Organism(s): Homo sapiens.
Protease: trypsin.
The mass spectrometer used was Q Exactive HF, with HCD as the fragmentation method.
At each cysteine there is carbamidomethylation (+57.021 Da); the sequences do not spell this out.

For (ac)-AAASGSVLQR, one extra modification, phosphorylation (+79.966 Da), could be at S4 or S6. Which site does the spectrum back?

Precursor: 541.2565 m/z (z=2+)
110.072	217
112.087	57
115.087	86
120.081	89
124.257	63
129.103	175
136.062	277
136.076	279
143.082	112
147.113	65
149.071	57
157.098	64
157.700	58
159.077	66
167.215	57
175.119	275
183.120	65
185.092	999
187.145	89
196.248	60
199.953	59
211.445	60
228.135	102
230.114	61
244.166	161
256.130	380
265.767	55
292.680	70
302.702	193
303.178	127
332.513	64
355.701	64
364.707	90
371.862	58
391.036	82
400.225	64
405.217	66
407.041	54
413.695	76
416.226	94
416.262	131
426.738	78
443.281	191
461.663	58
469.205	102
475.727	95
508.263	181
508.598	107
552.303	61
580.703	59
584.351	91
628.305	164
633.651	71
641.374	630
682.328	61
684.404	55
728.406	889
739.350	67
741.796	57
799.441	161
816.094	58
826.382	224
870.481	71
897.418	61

The signal assigned to y5 at 682.328 and y6 at 739.350 is compatible with S6 and not with S4. S6 bears the modification, and the peptide is (ac)-AAASGS(ph)VLQR.

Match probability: 99%
Fragment matches: y1 = 175.12, y2 = 303.18, y3 = 416.26, y5 = 682.33, y6 = 739.35, y7 = 826.38, y7++ = 413.70, y8 = 897.42, b2 = 185.09, b3 = 256.13, y5-H3PO4 = 584.35, y5-H3PO4++ = 292.68, y6-H3PO4 = 641.37, y7-H3PO4 = 728.41, y7-H3PO4++ = 364.71, y8-H3PO4 = 799.44, y8-H3PO4++ = 400.23, y9-H3PO4 = 870.48, y9-H2O++ = 475.73, b6-H3PO4 = 469.21, a2 = 157.10, a3 = 228.14, internal AA-CO = 115.09, internal AA = 143.08, internal AS = 159.08, internal AAS = 230.11, Imm-R-NH3 = 112.09